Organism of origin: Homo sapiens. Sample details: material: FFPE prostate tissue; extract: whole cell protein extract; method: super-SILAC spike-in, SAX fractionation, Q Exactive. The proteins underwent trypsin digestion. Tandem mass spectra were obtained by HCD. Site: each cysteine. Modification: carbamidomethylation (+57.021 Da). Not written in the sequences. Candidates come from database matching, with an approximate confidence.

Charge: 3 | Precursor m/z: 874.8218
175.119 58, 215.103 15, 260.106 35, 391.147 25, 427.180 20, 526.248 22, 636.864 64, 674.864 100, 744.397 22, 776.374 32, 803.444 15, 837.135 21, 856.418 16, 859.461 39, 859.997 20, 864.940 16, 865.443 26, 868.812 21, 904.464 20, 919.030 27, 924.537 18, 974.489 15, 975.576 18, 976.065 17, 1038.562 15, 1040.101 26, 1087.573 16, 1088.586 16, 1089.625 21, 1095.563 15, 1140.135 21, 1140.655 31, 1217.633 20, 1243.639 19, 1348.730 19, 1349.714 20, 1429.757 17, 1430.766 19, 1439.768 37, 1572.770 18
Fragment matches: 175.12: y1, 776.37: y6, 904.46: y7, 1217.63: y10, 919.03: y15++, 975.58: y16++, 1040.10: y17++, 1089.63: y18++, 1140.14: y19++, 837.14: y21+++, 215.10: b2, 803.44: b14++, 860.00: b15++, 427.18: b4-H2O, 526.25: b5-H2O, 868.81: p-H2O+++
Peptide: [+42.0106]-ATETVELHKLKLAELKQECLAR (0.90)
PTMs: acetylation on the N-terminus | Chemical formula: C114H196N32O36S | Calculated monoisotopic mass: 2621.4211 Da | Explained intensity: 37% | Cleavages seen: 12 of 21 | Source protein: SAP domain-containing ribonucleoprotein (SARNP, P82979) | Location: 2-23 | Order not fixed by the main ion series: H8-L12, A13-E14, Q17-A21